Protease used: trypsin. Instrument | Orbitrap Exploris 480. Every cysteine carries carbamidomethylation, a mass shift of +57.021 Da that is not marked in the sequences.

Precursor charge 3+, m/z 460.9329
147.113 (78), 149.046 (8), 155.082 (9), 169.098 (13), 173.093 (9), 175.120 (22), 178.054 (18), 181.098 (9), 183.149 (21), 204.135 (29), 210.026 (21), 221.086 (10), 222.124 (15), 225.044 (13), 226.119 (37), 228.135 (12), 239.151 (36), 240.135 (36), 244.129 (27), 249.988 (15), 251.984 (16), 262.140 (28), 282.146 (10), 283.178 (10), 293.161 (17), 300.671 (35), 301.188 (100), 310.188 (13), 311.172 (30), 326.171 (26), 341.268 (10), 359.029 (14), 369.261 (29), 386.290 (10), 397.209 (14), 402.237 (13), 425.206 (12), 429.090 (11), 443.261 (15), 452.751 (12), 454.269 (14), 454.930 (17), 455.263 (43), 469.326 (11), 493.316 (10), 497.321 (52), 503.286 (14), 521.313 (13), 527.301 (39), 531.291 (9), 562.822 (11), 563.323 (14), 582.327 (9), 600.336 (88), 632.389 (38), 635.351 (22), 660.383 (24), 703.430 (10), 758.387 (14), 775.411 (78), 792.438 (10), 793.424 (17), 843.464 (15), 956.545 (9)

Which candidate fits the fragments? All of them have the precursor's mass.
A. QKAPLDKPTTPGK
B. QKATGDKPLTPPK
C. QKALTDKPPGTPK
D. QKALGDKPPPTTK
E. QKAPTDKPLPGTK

Chosen: A (QKAPLDKPTTPGK). In terms of matched b and y ions, the counts are 11 for A, 3 for B, 4 for C, 3 for D and 5 for E.

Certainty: confident, 99%
Annotated peaks:
y1: 147.113
internal PG: 155.082
internal AP: 169.098
y2: 204.135
b2-H2O: 239.151
b2-NH3: 240.135
internal DK: 244.129
y3-H2O: 283.178
y6^2: 300.671
y3: 301.188
b3-H2O: 310.188
b3-NH3: 311.172
internal PLD: 326.171
internal APLD: 397.209
y4: 402.237
internal PLDK: 454.269
precursor-H2O^3: 454.930
precursor-NH3^3: 455.263
y5: 503.286
b5-NH3: 521.313
y10^2: 527.301
y11^2: 562.822
y11^2 iso1: 563.323
y6-H2O: 582.327
y6: 600.336
b6-H2O: 635.351
y8: 843.464
y9: 956.545
Another precursor seems to contribute: RLVQYDK (2+, m/z 461.26): y2 262.140, b3 369.261, y3 425.206, b4 497.321, b5 660.383, b6 775.411